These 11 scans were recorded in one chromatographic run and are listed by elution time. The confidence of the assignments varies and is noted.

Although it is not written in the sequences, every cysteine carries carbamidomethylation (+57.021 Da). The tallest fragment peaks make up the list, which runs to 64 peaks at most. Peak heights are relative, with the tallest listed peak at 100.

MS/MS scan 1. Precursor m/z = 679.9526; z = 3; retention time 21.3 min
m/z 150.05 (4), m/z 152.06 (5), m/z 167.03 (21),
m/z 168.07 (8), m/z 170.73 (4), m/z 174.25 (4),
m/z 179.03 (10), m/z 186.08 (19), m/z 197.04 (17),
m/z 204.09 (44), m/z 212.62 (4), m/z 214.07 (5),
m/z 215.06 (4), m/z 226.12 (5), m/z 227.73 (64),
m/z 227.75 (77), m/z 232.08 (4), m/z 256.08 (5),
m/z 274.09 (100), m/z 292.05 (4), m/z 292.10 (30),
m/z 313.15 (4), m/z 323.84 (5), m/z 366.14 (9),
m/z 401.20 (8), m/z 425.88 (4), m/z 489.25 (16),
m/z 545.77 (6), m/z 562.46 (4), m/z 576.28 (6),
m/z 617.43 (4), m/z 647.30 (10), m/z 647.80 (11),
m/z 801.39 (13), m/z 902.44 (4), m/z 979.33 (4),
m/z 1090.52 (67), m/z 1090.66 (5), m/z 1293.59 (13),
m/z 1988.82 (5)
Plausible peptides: {"STTPQSPMGGK and O-linked sugar of composition HexNAc1Hex1NeuAc2 (+947.323 Da), position not fixed by the fragments": "highly likely"}
Peak assignments:
* 489.25 = y5
* 576.28 = y6
* 801.39 = y8
* 401.20 = y8^2
* 902.44 = y9
* 168.07 = oxonium HexNAc-2H2O
* 186.08 = oxonium HexNAc-H2O
* 204.09 = oxonium HexNAc
* 274.09 = oxonium NeuAc-H2O
* 292.10 = oxonium NeuAc
* 366.14 = oxonium HexHexNAc
* 545.77 = Y0^2
* 647.30 = Y1^2
* 1090.52 = Y0
* 1293.59 = Y1
* 226.12 = internal-PQ
* 313.15 = internal-PQS
* 647.80 = Y1^2+i

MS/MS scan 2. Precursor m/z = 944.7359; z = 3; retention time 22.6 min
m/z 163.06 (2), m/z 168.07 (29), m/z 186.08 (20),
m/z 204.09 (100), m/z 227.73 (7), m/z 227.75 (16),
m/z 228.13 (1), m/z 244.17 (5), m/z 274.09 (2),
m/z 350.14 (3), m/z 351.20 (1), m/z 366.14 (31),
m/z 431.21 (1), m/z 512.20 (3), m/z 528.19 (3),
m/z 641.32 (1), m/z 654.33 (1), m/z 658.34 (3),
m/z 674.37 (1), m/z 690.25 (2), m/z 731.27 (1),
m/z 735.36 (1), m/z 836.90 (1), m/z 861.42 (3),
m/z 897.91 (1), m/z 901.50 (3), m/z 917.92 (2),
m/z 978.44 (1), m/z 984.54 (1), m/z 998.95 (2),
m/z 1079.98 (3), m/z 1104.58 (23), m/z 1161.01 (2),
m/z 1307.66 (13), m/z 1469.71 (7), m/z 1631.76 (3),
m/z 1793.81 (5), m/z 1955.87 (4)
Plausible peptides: {"LN[+1930.6923]LTTDPK": "highly likely"}
Modified residues: an N-glycan of composition HexNAc4Hex6Fuc1 on N2
Backbone bonds with an ion: 2 of 7
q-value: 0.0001
Order taken from the database: L1-N2, L3-D6, P7-K8
Peak assignments:
* 244.17 = y2
* 674.37 = y6
* 228.13 = b2
* 658.34 = b6
* 641.32 = b6-NH3
* 168.07 = oxonium HexNAc-2H2O
* 186.08 = oxonium HexNAc-H2O
* 204.09 = oxonium HexNAc
* 366.14 = oxonium HexHexNAc
* 512.20 = oxonium HexHexNAcFuc
* 528.19 = oxonium Hex2HexNAc
* 654.33 = Y2^2
* 735.36 = Y3^2
* 901.50 = Y0
* 1104.58 = Y1
* 1307.66 = Y2
* 1469.71 = Y3
* 1631.76 = Y4
* 1793.81 = Y5
* 431.21 = internal-LTTD

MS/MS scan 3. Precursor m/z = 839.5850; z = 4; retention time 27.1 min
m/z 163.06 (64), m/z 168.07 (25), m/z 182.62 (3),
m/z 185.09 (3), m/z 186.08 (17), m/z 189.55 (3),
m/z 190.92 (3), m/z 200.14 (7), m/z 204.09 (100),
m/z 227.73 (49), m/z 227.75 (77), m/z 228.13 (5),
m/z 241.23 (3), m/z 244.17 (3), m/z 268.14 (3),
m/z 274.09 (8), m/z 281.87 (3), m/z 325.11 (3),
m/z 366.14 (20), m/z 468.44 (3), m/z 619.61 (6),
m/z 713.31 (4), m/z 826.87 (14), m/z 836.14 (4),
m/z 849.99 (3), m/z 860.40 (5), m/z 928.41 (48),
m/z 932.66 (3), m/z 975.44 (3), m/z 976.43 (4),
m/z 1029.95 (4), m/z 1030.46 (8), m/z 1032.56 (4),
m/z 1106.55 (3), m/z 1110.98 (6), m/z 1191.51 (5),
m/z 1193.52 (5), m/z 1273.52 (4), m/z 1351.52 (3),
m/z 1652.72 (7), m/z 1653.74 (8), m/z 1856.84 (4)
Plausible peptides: {"N[+1702.5813]LSFSEDGYQMHPK": "highly likely"}
Modified residues: an N-glycan of composition HexNAc2Hex8 on N1
Backbone bonds with an ion: 5 of 13
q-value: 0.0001
Order taken from the database: N1-L2, S3-F4, S5-E6, G8-H12, P13-K14
Peak assignments:
* 244.17 = y2
* 860.40 = y7
* 975.44 = y8
* 1191.51 = y10
* 713.31 = y12^2
* 228.13 = b2
* 200.14 = a2
* 168.07 = oxonium HexNAc-2H2O
* 186.08 = oxonium HexNAc-H2O
* 204.09 = oxonium HexNAc
* 366.14 = oxonium HexHexNAc
* 826.87 = Y0^2
* 928.41 = Y1^2
* 1029.95 = Y2^2
* 1110.98 = Y3^2
* 1652.72 = Y0
* 1030.46 = Y2^2+i

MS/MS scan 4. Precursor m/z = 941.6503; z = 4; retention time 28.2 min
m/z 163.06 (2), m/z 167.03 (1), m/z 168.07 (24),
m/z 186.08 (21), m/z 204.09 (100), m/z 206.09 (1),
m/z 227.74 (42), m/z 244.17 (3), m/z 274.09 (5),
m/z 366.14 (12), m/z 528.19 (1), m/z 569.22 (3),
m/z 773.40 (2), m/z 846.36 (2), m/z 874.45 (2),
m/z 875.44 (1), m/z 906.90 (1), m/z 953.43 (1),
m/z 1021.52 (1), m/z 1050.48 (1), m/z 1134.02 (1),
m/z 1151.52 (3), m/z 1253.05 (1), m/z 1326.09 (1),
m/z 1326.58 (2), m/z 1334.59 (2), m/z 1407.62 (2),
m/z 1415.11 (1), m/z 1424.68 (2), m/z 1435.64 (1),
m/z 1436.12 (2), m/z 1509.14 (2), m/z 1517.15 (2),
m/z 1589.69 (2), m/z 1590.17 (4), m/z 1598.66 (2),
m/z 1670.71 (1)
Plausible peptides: {"GTNESDASSTQFTTEIDAPK with an N-glycan of about 1664 Da, composition not settled, taking the precursor as the M+1 isotope peak": "highly likely"}
Peak assignments:
* 244.17 = y2
* 773.40 = y7
* 874.45 = y8
* 1021.52 = y9
* 1424.68 = y13
* 168.07 = oxonium HexNAc-2H2O
* 186.08 = oxonium HexNAc-H2O
* 204.09 = oxonium HexNAc
* 366.14 = oxonium HexHexNAc
* 528.19 = oxonium Hex2HexNAc
* 1151.52 = Y1^2
* 1253.05 = Y2^2
* 1415.11 = Y4^2

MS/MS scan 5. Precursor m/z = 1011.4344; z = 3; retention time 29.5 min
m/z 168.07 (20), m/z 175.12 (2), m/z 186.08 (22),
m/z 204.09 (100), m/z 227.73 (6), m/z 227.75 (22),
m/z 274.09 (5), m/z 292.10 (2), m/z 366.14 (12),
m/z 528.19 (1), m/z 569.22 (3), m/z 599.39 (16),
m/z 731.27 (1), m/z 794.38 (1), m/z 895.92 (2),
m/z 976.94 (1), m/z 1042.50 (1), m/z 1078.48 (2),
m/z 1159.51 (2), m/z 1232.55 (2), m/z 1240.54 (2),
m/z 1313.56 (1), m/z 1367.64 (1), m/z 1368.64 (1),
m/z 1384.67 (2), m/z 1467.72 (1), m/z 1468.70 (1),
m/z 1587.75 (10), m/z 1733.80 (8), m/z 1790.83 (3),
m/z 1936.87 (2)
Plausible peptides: {"YNYTEDPTILR, glycosylated (about 1648 Da of glycan, composition uncertain)": "highly likely"}
Peak assignments:
* 175.12 = y1
* 599.39 = y5
* 168.07 = oxonium HexNAc-2H2O
* 186.08 = oxonium HexNAc-H2O
* 204.09 = oxonium HexNAc
* 366.14 = oxonium HexHexNAc
* 528.19 = oxonium Hex2HexNAc
* 794.38 = Y1^2
* 895.92 = Y2^2
* 976.94 = Y3^2
* 1384.67 = Y0
* 1587.75 = Y1
* 1733.80 = Y1+Fuc
* 1790.83 = Y2
* 1936.87 = Y2+Fuc

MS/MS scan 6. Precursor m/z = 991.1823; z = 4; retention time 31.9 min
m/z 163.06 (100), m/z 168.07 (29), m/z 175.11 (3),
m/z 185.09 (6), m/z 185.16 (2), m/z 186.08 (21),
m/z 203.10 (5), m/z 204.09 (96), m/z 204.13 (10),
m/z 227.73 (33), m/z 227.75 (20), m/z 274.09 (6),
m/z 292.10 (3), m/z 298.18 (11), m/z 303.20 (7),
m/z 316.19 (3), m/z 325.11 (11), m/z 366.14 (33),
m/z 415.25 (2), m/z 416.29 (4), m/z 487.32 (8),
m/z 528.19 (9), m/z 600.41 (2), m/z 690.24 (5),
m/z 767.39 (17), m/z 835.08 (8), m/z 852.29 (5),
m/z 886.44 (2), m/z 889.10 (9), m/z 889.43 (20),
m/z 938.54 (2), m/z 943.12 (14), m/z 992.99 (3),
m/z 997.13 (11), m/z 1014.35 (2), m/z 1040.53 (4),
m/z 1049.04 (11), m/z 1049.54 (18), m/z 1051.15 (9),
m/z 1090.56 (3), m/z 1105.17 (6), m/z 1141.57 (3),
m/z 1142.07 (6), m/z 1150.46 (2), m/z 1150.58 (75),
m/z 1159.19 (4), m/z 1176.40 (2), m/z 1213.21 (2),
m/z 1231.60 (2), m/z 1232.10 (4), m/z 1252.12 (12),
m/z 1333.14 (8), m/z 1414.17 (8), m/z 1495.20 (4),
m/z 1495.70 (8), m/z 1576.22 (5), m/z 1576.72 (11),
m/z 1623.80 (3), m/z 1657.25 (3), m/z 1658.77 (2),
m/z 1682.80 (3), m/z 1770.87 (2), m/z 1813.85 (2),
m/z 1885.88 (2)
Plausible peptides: {"TTLVDNNTWNNSHIALVGK plus an N-glycan near 1865 Da; its composition is open": "highly likely"}
Peak assignments:
* 204.13 = y2
* 303.20 = y3
* 416.29 = y4
* 487.32 = y5
* 600.41 = y6
* 938.54 = y9
* 203.10 = b2
* 316.19 = b3
* 415.25 = b4
* 185.09 = b2-H2O
* 298.18 = b3-H2O
* 889.43 = b16-NH3^2
* 175.11 = a2
* 168.07 = oxonium HexNAc-2H2O
* 186.08 = oxonium HexNAc-H2O
* 204.09 = oxonium HexNAc
* 366.14 = oxonium HexHexNAc
* 528.19 = oxonium Hex2HexNAc
* 767.39 = Y1^3
* 835.08 = Y2^3
* 889.10 = Y3^3
* 943.12 = Y4^3
* 997.13 = Y5^3
* 1049.04 = Y0^2
* 1150.58 = Y1^2
* 1252.12 = Y2^2
* 1333.14 = Y3^2
* 1414.17 = Y4^2
* 1495.20 = Y5^2
* 1049.54 = Y0^2+i
* 1495.70 = Y5^2+i

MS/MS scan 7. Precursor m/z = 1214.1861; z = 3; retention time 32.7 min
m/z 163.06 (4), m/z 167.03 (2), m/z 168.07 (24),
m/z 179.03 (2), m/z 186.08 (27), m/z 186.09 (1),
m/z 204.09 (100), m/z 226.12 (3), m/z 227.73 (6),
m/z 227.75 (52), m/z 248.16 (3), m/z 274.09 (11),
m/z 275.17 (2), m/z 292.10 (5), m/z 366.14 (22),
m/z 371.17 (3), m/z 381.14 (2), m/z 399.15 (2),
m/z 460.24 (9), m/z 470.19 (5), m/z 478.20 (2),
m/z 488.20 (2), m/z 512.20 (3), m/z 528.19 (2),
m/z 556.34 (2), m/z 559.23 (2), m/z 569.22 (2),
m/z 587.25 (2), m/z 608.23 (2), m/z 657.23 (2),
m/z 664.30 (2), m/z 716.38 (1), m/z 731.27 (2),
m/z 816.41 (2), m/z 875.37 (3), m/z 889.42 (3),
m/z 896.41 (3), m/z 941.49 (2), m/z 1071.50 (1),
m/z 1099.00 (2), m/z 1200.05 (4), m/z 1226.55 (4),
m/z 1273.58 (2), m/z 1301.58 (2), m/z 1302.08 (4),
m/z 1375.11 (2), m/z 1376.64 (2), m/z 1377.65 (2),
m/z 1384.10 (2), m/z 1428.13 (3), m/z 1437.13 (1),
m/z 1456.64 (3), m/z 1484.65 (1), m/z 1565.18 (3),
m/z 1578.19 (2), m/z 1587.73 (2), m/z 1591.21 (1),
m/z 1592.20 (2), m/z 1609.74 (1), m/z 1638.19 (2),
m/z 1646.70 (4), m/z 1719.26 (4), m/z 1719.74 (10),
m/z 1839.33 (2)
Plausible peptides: no confident match

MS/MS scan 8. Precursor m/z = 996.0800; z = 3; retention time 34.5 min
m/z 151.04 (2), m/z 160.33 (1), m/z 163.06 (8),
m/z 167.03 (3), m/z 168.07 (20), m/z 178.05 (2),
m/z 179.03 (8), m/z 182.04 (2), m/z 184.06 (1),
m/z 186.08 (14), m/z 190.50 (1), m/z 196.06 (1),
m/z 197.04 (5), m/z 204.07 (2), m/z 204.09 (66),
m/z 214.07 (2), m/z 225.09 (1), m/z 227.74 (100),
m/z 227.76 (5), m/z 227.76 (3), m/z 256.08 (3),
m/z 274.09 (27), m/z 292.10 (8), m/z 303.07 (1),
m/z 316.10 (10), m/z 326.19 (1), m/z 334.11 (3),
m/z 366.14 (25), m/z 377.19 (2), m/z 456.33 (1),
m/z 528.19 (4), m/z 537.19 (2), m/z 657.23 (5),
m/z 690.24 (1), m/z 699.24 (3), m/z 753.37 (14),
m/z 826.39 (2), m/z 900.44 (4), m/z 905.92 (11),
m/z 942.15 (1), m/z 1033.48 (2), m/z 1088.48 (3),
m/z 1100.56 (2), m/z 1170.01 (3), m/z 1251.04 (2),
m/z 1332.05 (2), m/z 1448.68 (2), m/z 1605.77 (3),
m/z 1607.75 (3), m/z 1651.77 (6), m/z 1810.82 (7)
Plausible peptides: {"YTNESLFPGYNFR plus an N-glycan near 1378 Da; its composition is open": "highly likely"}
Peak assignments:
* 753.37 = y6
* 377.19 = y6^2
* 900.44 = y7
* 1100.56 = y9
* 168.07 = oxonium HexNAc-2H2O
* 186.08 = oxonium HexNAc-H2O
* 204.09 = oxonium HexNAc
* 366.14 = oxonium HexHexNAc
* 528.19 = oxonium Hex2HexNAc
* 905.92 = Y1^2
* 1088.48 = Y3^2
* 1607.75 = Y0
* 1810.82 = Y1

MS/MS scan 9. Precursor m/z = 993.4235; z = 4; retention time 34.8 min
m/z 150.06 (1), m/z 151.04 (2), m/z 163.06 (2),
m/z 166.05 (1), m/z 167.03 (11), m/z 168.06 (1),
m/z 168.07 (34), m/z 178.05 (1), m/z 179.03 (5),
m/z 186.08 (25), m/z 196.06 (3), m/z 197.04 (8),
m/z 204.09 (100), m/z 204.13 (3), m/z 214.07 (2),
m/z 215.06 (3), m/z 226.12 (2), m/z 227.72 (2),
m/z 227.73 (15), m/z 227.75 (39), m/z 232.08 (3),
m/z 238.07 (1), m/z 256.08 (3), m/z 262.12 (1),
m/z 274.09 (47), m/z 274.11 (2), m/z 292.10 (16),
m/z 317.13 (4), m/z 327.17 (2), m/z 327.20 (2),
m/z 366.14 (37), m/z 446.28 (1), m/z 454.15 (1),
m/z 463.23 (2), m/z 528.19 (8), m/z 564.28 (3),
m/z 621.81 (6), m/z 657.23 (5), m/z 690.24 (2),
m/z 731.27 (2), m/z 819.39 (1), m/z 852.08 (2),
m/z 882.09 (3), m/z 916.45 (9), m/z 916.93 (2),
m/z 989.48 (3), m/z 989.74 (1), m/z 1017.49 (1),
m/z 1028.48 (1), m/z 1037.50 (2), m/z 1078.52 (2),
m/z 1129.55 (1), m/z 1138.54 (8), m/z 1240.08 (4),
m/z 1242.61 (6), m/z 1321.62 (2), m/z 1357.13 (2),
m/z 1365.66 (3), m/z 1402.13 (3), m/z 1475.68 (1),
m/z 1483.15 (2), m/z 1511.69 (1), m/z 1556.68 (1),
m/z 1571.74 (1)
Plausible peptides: {"VINFYAGANQSMNVTCVGK with an N-glycan of about 1898 Da, composition not settled": "highly likely"}
Peak assignments:
* 204.13 = y2
* 463.23 = y4
* 564.28 = y5
* 327.20 = b3
* 1078.52 = b10
* 168.07 = oxonium HexNAc-2H2O
* 186.08 = oxonium HexNAc-H2O
* 204.09 = oxonium HexNAc
* 274.09 = oxonium NeuAc-H2O
* 292.10 = oxonium NeuAc
* 366.14 = oxonium HexHexNAc
* 528.19 = oxonium Hex2HexNAc
* 657.23 = oxonium HexHexNAcNeuAc
* 1138.54 = Y1^2
* 1240.08 = Y2^2
* 1402.13 = Y4^2
* 1483.15 = Y5^2
* 262.12 = internal-NF
* 317.13 = internal-CVG

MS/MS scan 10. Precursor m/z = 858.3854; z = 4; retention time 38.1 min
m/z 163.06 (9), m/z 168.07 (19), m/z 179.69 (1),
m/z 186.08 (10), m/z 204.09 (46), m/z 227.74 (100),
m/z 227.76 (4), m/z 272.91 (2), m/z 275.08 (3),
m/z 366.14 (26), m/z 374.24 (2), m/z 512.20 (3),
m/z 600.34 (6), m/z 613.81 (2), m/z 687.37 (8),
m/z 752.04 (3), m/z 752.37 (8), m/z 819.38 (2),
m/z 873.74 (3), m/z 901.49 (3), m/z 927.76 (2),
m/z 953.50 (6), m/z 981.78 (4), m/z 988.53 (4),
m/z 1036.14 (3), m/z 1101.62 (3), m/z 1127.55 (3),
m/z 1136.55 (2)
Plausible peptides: {"N[+1727.6130]CTLLLSTLSPELGGK": "highly likely"}
Modified residues: an N-glycan of composition HexNAc3Hex6Fuc1 on N1
Backbone bonds with an ion: 7 of 15
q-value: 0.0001
Order taken from the database: N1-C2, T3-L5, T8-L9, P11-E12, L13-K16
Peak assignments:
* 374.24 = y4
* 600.34 = y6
* 687.37 = y7
* 901.49 = y9
* 988.53 = y10
* 1101.62 = y11
* 275.08 = b2
* 168.07 = oxonium HexNAc-2H2O
* 186.08 = oxonium HexNAc-H2O
* 204.09 = oxonium HexNAc
* 366.14 = oxonium HexHexNAc
* 512.20 = oxonium HexHexNAcFuc
* 752.37 = Y2+Fuc^3
* 953.50 = Y1^2

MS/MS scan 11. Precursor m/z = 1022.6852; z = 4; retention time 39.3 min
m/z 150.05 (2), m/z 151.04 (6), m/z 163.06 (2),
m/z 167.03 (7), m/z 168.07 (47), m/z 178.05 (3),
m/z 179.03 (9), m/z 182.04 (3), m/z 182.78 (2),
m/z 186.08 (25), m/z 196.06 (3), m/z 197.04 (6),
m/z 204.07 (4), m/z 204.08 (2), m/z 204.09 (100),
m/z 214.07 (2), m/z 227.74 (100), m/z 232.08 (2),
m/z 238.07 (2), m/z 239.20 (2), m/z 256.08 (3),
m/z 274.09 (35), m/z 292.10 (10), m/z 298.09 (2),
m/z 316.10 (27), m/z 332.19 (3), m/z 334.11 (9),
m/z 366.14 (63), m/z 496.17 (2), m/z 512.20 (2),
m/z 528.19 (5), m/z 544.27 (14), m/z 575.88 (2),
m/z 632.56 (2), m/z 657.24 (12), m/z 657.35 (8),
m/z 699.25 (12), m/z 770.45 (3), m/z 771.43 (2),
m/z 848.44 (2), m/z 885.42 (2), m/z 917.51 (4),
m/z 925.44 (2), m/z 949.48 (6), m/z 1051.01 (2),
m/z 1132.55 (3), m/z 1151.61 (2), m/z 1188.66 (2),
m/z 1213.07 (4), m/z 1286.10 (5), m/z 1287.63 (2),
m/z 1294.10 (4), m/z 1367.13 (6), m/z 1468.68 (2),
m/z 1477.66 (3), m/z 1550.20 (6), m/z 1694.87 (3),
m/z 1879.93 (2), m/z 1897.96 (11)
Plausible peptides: {"YTGN[+2391.8569]ASALFILPDQGK via the M+1 peak": "highly likely"}
Modified residues: an N-glycan of composition HexNAc5Hex4Fuc1NeuAc2 on N4
Backbone bonds with an ion: 6 of 15
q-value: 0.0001
Order taken from the database: Y1-A5, S6-L8, P12-D13, Q14-K16
Peak assignments:
* 332.19 = y3
* 544.27 = y5
* 657.35 = y6
* 770.45 = y7
* 917.51 = y8
* 1188.66 = y11
* 925.44 = b9
* 1151.61 = b11
* 168.07 = oxonium HexNAc-2H2O
* 186.08 = oxonium HexNAc-H2O
* 204.09 = oxonium HexNAc
* 274.09 = oxonium NeuAc-H2O
* 292.10 = oxonium NeuAc
* 366.14 = oxonium HexHexNAc
* 512.20 = oxonium HexHexNAcFuc
* 528.19 = oxonium Hex2HexNAc
* 657.24 = oxonium HexHexNAcNeuAc
* 949.48 = Y1^2
* 1051.01 = Y2^2
* 1213.07 = Y4^2
* 1294.10 = Y5^2
* 1694.87 = Y0
* 1897.96 = Y1

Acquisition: Protein cleavage by trypsin. MS/MS fragmentation: HCD.